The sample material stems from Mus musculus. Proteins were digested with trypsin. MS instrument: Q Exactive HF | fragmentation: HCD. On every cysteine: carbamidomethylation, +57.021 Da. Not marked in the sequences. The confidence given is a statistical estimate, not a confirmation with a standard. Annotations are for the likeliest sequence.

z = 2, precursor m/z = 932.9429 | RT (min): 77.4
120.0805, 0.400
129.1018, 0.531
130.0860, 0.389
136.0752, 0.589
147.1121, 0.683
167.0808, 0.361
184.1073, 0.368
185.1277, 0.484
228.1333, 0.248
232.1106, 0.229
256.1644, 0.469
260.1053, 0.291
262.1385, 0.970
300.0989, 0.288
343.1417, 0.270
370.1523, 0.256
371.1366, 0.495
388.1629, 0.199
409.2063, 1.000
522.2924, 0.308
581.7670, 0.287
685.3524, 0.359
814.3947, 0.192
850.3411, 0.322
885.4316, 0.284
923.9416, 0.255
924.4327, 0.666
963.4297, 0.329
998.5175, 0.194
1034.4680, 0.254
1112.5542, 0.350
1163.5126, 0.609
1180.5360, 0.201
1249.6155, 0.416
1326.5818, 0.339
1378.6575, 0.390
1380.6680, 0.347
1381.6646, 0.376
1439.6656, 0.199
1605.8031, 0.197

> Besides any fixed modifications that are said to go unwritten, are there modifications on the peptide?
No reportable modification.

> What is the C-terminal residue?
Lysine [K].

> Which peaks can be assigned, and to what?
147.1121  y1
262.1385  y2
409.2063  y3
522.2924  y4
685.3524  y5
814.3947  y6
885.4316  y7
998.5175  y8
1112.5542  y9
1249.6155  y10
1378.6575  y11
260.1053  b2
388.1629  b4
1180.5360  b11
129.1018  y1-H2O
130.0860  y1-NH3
300.0989  b3-NH3
370.1523  b4-H2O
371.1366  b4-NH3
850.3411  b8-NH3
963.4297  b9-NH3
1034.4680  b10-NH3
1163.5126  b11-NH3
581.7670  b11-H2O²⁺
1326.5818  b12-NH3
1439.6656  b13-NH3
232.1106  a2
923.9416  parent-H2O²⁺
924.4327  parent-NH3²⁺
185.1277  internal-LA
228.1333  internal-NL
120.0805  F immonium
136.0752  Y immonium

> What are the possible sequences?
#1 QMGAVEHNLAEYLFDK [99%]